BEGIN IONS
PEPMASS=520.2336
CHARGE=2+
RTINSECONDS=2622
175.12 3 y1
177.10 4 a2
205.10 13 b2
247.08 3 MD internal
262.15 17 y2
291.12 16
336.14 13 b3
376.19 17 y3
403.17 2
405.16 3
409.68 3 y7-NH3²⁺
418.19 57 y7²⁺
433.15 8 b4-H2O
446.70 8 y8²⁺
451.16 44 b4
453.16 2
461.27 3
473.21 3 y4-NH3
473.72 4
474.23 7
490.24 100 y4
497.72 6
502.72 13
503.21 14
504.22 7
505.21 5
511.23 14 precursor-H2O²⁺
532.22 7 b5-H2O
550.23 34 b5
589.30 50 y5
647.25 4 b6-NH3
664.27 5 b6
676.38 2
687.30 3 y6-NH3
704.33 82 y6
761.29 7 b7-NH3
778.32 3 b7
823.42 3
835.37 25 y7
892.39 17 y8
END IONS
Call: FGMDVNNSR
ID confidence: very high, 99%
Modifications: none | Formula: C42H66N14O15S | Precursor error: -2.5 ppm | Explained intensity: 86% | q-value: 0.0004 | Observed mass: 1038.453 Da | Order not shown by the fragments: none

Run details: Enzymatic digestion was performed using trypsin. Spectra were acquired by CID fragmentation; the instrument was LTQ Orbitrap Velos.